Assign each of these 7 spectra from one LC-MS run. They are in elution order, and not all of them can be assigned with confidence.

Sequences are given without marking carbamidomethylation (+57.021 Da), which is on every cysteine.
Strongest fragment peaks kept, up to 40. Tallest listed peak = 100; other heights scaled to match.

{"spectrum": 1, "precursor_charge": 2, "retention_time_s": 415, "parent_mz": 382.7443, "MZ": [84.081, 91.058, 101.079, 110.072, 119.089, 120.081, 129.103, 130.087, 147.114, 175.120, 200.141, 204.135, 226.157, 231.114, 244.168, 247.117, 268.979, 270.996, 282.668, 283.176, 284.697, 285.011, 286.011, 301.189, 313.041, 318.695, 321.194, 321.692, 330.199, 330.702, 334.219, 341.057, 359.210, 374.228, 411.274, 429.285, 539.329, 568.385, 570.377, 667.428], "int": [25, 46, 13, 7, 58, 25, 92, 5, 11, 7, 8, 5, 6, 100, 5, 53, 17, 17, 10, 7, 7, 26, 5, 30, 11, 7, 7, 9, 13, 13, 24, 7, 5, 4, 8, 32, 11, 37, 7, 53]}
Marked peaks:
  147.114 y(1) +K
  244.168 y(2) +P
  570.377 y(5) +RAV
  667.428 y(6) +P
  334.219 y(6)++
  129.103 y(1)-H2O
  130.087 y(1)-NH3
  226.157 y(2)-H2O
  374.228 p-NH3++
  84.081 imm(K-NH3)
Candidate peptides:
1) PPRAVPK - 0.75
Observed mass: 763.474 Da

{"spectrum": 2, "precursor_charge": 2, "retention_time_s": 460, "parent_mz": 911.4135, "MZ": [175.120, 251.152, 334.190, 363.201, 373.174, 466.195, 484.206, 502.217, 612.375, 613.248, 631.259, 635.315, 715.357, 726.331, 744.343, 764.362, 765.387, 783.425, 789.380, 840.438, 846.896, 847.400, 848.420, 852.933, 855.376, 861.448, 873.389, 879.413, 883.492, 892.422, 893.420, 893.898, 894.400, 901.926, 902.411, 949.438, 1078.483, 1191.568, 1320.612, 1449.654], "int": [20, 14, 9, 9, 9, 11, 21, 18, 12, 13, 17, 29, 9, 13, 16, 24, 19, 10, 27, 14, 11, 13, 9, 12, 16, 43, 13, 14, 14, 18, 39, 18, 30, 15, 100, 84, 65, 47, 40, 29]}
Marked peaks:
  175.120 y(1) +R
  363.201 y(3) +ST
  635.315 y(6) +GSQ
  764.362 y(7) +E
  892.422 y(8) +Q
  949.438 y(9) +G
  1078.483 y(10) +E
  1191.568 y(11) +L
  1320.612 y(12) +E
  1449.654 y(13) +E
  789.380 y(14)++ +K
  846.896 y(15)++ +D
  373.174 b(3) +EDK
  502.217 b(4) +E
  631.259 b(5) +E
  744.343 b(6) +L
  873.389 b(7) +E
  484.206 b(4)-H2O
  613.248 b(5)-H2O
  726.331 b(6)-H2O
  855.376 b(7)-H2O
  902.411 p-H2O++
  847.400 y(15)++ 13C
Candidate peptides:
1) EDKEELEGQEGSQSTR - 0.99
Chemical formula: C71H116N22O34
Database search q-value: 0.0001
Observed mass: 1820.812 Da
Stretches of unproven order: G11-Q13, S14-T15

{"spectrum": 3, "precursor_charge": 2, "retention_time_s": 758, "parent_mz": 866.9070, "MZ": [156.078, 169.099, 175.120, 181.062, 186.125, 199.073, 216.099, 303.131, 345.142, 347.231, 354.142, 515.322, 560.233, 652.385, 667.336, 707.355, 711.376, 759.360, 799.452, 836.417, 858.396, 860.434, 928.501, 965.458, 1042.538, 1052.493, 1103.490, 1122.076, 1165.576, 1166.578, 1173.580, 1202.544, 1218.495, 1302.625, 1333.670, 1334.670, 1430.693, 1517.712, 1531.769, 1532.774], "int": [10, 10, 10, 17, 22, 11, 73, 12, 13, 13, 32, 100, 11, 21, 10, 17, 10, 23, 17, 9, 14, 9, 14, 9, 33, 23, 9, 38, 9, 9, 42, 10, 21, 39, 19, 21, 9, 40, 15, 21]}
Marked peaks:
  175.120 y(1) +R
  1302.625 y(10)
  1430.693 y(11) +Q
  1517.712 y(12) +S
  759.360 y(12)++
  216.099 b(2) +NT
  303.131 b(3) +S
  199.073 b(2)-NH3
  858.396 p-NH3++
Candidate peptides:
1) NTSQDREREVDNNR - 0.90
Chemical formula: C65H109N27O29
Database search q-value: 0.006
Observed mass: 1731.799 Da
Stretches of unproven order: N1-T2, D5-N13

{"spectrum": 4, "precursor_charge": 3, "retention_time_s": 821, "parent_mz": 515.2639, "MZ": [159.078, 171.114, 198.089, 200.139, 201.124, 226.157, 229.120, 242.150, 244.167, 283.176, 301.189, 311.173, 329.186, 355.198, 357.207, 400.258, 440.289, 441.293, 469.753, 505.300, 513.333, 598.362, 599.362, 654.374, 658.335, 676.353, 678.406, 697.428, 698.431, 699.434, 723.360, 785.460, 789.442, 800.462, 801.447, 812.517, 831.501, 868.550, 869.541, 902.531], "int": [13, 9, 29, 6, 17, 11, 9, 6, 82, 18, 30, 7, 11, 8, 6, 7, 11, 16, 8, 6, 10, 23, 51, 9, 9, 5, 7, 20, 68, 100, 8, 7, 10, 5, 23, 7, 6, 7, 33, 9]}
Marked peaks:
  654.374 y(6)
  801.447 y(7) +F
  469.753 y(8)++ +H
  658.335 y(11)++ +FET
  229.120 b(2) +VE
  201.124 a(2)
Candidate peptides:
1) VEFETHFGIAHTR - 0.90
Chemical formula: C70H102N20O20
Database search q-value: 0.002
Observed mass: 1542.770 Da
Stretches of unproven order: V1-E2, F3-T5, G8-R13

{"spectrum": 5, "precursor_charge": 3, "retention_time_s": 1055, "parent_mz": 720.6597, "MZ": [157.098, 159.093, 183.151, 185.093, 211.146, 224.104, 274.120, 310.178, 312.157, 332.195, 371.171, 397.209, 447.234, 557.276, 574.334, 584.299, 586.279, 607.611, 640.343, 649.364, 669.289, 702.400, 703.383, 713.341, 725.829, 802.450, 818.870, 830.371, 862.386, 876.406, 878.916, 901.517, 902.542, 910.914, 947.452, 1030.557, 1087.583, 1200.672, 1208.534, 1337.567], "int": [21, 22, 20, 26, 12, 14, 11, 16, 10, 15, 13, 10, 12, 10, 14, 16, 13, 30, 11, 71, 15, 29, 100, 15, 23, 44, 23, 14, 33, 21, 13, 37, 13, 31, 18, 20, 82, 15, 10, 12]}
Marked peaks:
  310.178 y(2) +YK
  447.234 y(3) +H
  584.299 y(4) +H
  713.341 y(5) +E
  876.406 y(6) +Y
  947.452 y(7) +A
  1208.534 y(9) +NM(ox)
  1337.567 y(10) +E
  669.289 y(10)++
  725.829 y(11)++ +L
  818.870 y(12)++ +W
  862.386 y(13)++ +S
  910.914 y(14)++ +P
  607.611 y(14)+++
  878.916 y(14)-CH4SO++
  312.157 a(3)
  371.171 int PSW
  159.093 imm(W)
Candidate peptides:
1) (pyro)-QEVPSWLENM(ox)AYEHHYK - 0.99
Chemical formula: C98H134N24O30S
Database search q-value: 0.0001
Observed mass: 2158.957 Da
Stretches of unproven order: Q1-V3, N9-M10, Y16-K17
Probable second peptide in the scan: GSPLGEVVEQGITR, charge 2, m/z 721.39; its peaks: y(5) 574.334, y(6) 703.383, y(7) 802.450, y(8) 901.517, y(9) 1030.557, y(10) 1087.583, y(11) 1200.672

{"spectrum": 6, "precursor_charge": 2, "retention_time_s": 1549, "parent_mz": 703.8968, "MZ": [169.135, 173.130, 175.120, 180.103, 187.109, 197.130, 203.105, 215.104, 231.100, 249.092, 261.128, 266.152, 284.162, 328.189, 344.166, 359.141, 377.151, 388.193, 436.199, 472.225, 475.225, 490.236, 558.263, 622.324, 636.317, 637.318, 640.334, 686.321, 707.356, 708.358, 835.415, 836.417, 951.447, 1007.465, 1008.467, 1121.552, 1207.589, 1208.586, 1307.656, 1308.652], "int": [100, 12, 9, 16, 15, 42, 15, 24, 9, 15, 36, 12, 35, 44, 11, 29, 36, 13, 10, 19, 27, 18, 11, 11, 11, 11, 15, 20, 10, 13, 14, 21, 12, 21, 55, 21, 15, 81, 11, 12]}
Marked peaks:
  231.100 b(2) +TE
  203.105 a(2)
Candidate peptides:
1) TEESDFLLLVLK - 0.60
Observed mass: 1405.779 Da

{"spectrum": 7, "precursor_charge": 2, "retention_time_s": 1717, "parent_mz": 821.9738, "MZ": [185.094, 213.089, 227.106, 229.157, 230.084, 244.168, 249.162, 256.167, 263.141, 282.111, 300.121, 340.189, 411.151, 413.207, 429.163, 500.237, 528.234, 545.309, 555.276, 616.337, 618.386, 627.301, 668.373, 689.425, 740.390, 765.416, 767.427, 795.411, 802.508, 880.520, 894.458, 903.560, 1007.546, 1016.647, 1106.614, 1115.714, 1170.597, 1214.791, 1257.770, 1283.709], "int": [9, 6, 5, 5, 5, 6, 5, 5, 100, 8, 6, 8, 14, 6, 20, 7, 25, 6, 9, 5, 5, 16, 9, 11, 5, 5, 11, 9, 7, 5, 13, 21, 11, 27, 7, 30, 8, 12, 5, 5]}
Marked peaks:
  618.386 y(6)
  689.425 y(7) +A
  802.508 y(8) +L
  903.560 y(9) +T
  1016.647 y(10) +I
  1115.714 y(11) +V
  1214.791 y(12) +V
  213.089 b(2) +DP
  300.121 b(3) +S
  429.163 b(4) +E
  528.234 b(5) +V
  627.301 b(6) +V
  740.390 b(7) +I
  282.111 b(3)-H2O
  411.151 b(4)-H2O
  1007.546 b(10)-H2O
  185.094 a(2)
  500.237 a(5)
  413.207 int PSEV
Candidate peptides:
1) DPSEVVITLATSLGLK - 0.99
Chemical formula: C73H127N17O25
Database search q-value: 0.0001
Observed mass: 1641.933 Da
Stretches of unproven order: D1-P2, T11-K16

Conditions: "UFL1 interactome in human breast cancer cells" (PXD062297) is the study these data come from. The biological material was derived from Homo sapiens. The study seeks binding partners of UFL1 in breast cancer cells. Flag-tagged UFL1 was pulled down from MG132-treated MDA-MB-231 cells and co-precipitated proteins identified by mass spectrometry. Experimental condition: strain: MDA-MB-231; material: cells; genotype: stable expression of Flag-UFL1; treatment: MG132; anti-Flag pull-down of Flag-UFL1; time: 6 h MG132; extract: anti-Flag immunoprecipitate, in-gel tryptic digest. Cleaved with trypsin. Setup: Q Exactive, HCD.